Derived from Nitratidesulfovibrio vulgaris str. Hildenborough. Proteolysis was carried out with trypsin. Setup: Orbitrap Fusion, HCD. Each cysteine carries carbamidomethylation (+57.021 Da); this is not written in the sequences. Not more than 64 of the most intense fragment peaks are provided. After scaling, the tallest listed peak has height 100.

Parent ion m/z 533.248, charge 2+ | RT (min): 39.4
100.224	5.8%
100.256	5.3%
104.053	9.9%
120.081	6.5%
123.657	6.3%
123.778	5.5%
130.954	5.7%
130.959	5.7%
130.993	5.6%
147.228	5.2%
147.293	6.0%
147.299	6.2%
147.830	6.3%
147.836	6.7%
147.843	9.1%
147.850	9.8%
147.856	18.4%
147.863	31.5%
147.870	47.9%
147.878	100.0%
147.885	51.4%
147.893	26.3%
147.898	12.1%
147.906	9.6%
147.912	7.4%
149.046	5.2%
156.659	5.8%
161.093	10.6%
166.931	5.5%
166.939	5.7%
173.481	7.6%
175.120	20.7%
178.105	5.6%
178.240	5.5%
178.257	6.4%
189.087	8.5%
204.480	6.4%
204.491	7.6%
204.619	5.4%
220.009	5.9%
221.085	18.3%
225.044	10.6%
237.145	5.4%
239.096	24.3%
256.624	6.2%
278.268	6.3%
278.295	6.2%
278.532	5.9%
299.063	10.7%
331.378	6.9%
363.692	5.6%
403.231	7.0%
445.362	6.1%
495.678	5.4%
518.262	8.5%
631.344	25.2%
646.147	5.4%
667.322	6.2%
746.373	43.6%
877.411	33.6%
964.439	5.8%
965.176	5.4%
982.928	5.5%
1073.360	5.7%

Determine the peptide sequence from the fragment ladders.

The neutral mass is 1064.481 Da for the 2+ precursor at m/z 533.248.

Take water plus a proton (19.018) as the start and read the y series from the C-terminus:
y1 175.120: +156.102 = R
y3 403.231: +228.111 = a gap that may be D + L/I, or E + V, or M + P (this step gives no order)
y4 518.262: +115.031 = D
y5 631.344: +113.082 = L/I
y6 746.373: +115.029 = D
y7 877.411: +131.038 = M
y8 964.439: +87.028 = S
Delta (MH+ - last y): 101.05 = T

Putting the steps together: TSMDLD[gap 228.111]R. This is not a full sequence. Mass does not tell L from I, so L stands for either.

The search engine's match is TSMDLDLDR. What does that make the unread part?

LD weighs 228.111, for the gap of 228.111.
Calculated mass 1064.481 Da; observed 1064.481 Da.

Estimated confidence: secure
Fragment matches: imm(M) 104.05 | a2 161.09 | y1 175.12 | b2 189.09 | y3 403.23 | y4 518.26 | y5 631.34 | y6 746.37 | y7 877.41 | y8 964.44